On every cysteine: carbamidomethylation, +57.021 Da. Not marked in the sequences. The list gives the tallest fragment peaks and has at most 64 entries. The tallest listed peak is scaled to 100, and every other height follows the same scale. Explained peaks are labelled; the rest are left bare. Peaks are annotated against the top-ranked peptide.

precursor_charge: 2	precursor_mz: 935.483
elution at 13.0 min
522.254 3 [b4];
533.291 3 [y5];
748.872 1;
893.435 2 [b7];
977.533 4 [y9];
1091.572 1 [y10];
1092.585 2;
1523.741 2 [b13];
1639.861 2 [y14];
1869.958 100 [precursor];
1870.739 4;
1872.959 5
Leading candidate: TEKYEKNPALYGELSK
Reliability: 90%
Other candidates: none close
Mods: none | Chemical formula: C84H132N20O28 | Monoisotopic mass: 1868.9520 Da | Explained intensity: 91% | Backbone bonds with an ion: 6 of 15 | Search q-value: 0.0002 | Observed mass: 1868.951 Da | Order not fixed by the main ion series: T1-E2, K3-Y4, E5-K6, P8-Y11, G12-E13, L14-K16

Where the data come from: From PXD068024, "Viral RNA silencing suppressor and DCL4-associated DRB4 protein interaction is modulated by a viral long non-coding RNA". Species of origin: Nicotiana benthamiana. Agroinfiltrated leaves; biotin 200 µM for 6 h; RIPA lysis, desalting, streptavidin bead enrichment, on-bead trypsin digestion; nanoElute 2 with timsTOF Pro 2, DDA. Anti-Flag immunoprecipitation runs on Q Exactive Plus. Sample conditions: material: leaf; treatment: TurboID-EYFP-p14 (bait); extract: streptavidin enrichment of biotinylated proteins; dose: 200 µM biotin; time: 40 h post-infiltration plus 6 h biotin; method: timsTOF Pro 2, DDA. The protease used was trypsin.